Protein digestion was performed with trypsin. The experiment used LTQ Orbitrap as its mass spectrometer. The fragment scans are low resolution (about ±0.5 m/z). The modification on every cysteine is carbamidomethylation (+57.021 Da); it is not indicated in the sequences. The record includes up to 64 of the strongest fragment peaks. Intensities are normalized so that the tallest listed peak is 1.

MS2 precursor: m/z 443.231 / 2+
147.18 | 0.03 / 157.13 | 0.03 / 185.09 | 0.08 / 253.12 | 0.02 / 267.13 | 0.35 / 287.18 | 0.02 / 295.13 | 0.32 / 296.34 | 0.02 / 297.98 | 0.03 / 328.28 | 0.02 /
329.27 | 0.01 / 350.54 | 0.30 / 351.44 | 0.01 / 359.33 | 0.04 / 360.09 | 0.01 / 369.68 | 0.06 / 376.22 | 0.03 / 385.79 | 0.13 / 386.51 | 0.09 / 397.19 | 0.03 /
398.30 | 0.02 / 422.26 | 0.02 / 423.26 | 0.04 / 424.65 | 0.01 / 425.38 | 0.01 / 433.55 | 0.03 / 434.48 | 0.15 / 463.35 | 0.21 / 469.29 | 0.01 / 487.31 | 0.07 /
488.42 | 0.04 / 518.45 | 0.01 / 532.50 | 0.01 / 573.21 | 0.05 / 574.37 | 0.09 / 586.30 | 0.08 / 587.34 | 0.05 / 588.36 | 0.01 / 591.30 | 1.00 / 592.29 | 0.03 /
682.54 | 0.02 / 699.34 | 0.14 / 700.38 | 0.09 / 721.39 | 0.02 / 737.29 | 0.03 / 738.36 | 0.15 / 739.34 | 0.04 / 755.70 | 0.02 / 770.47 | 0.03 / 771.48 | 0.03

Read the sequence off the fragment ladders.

In neutral form, the 2+ precursor at m/z 443.231 has a mass of 884.447 Da.

From the C-terminus, the y series, with water plus one proton (19.018) as its origin:
y1 147.18: +128.16 = K/Q
y(n) 376.22: +229.04 = a gap (could be D + N, or K/Q + T, in either order)
y(n) 463.35: +87.13 = S
y(n) 591.30: +127.95 = K/Q
y(n) 738.36: +147.06 = F
The last y ion falls 147.09 short of MH+, which corresponds to F

The b series is read from the N-terminus and starts from a proton (1.007):
b2 295.13: +294.12 = a gap (could be F + F, or F + M(+15.99), or M + Y, or M(+15.99) + M(+15.99), in either order)
b3 423.26: +128.13 = K/Q
b(n) 739.34: +316.08 = a gap (could be C(+57.02) + R, in either order)
Remaining mass between the last b ion and MH+ - H2O: 128.10 = K/Q

Result: FF(K/Q)S[229.04](K/Q), incomplete where a mass is shown.

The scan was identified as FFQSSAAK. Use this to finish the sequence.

SAA weighs 229.106, for the gap of 229.04.
Calculated mass 884.439 Da; observed 884.447 Da.

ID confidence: 99%
Annotated peaks:
147.18  y1
376.22  y4
463.35  y5
591.30  y6
738.36  y7
369.68  y7 2+
295.13  b2
423.26  b3
739.34  b7
573.21  y6-H2O
574.37  y6-NH3
267.13  a2
434.48  precursor-H2O 2+
592.29  y6 13C